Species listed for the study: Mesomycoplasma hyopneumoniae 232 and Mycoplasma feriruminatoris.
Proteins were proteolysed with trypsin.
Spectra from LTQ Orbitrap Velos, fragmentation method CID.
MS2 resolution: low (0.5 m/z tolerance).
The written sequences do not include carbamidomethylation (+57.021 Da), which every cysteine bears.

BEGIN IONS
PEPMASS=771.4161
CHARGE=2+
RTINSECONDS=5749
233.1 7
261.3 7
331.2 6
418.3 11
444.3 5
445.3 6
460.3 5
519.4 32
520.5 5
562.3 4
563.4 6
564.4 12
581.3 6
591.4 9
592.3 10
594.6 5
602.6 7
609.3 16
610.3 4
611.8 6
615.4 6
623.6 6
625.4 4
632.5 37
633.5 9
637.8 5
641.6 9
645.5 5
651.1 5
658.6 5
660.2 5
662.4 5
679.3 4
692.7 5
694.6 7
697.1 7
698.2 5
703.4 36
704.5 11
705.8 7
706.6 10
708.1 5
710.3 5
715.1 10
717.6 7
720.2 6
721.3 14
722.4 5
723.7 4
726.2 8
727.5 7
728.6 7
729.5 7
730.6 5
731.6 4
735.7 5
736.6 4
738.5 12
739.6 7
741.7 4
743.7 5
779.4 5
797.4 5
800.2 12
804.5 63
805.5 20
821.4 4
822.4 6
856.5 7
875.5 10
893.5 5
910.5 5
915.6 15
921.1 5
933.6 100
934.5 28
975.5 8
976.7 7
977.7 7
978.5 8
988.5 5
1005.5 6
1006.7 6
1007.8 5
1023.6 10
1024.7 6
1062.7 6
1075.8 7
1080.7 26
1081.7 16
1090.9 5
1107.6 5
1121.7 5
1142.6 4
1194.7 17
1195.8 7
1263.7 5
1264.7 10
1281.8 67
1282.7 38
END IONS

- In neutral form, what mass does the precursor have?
  Evaluating 2 × (m/z − 1.00728) gives 1540.818 Da.

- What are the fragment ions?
  418.3 = y4, 519.4 = y5, 632.5 = y6, 703.4 = y7, 804.5 = y8, 933.6 = y9, 1080.7 = y10, 1194.7 = y11, 1281.8 = y12, 641.6 = y12++, 715.1 = y13++, 261.3 = b2, 609.3 = b5, 738.5 = b6, 910.5 = b8, 1023.6 = b9, 615.4 = y6-NH3, 915.6 = y9-H2O, 1062.7 = y10-H2O, 1263.7 = y12-H2O, 1264.7 = y12-NH3, 444.3 = b4-H2O, 445.3 = b4-NH3, 591.4 = b5-H2O, 592.3 = b5-NH3, 721.3 = b6-NH3, 821.4 = b7-H2O, 822.4 = b7-NH3, 893.5 = b8-NH3, 1005.5 = b9-H2O, 1107.6 = b10-NH3, 581.3 = a5, 520.5 = y5 iso1, 610.3 = b5 iso1, 633.5 = y6 iso1, 704.5 = y7 iso1, 722.4 = b6-NH3 iso1, 739.6 = b6 iso1, 805.5 = y8 iso1, 934.5 = y9 iso1, 1024.7 = b9 iso1, 1081.7 = y10 iso1, 1195.8 = y11 iso1, 1282.7 = y12 iso1

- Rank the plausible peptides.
  IFSNFETAITSIAK (almost certain)

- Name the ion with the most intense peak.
  m/z 933.6 is labelled y9, which refers to the last 9 residues (ETAITSIAK), charge 1+.

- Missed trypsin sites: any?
  None.

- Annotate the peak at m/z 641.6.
  The peak at m/z 641.6 belongs to y12++, i.e. the last 12 residues (SNFETAITSIAK), charge 2+.